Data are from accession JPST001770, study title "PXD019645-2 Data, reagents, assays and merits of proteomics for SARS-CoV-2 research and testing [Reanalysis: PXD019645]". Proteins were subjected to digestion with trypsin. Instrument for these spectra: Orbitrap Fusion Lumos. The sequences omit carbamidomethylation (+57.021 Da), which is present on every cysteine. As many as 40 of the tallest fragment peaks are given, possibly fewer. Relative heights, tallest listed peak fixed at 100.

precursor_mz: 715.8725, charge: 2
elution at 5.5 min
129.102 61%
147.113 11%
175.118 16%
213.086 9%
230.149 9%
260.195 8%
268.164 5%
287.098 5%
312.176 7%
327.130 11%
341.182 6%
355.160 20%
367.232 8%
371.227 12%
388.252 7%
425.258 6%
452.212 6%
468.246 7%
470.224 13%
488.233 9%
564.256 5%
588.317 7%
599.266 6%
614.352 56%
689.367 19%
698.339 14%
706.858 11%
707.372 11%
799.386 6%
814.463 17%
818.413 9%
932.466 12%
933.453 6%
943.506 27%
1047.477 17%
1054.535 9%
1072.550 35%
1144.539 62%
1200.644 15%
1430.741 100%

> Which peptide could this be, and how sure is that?
ETKEEVTPEQLK
Estimated confidence: 0.99
Runners-up: none

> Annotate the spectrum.
147.113 y1, 260.195 y2, 388.252 y3, 614.352 y5, 814.463 y7, 943.506 y8, 1072.550 y9, 1200.644 y10, 488.233 b4, 129.102 y1-H2O, 371.227 y3-NH3, 1054.535 y9-H2O, 213.086 b2-H2O, 341.182 b3-H2O, 470.224 b4-H2O, 599.266 b5-H2O, 698.339 b6-H2O, 799.386 b7-H2O, 706.858 precursor-H2O(2+), 1430.741 precursor, 230.149 internal TK, 355.160 internal PEQ, 468.246 internal PEQL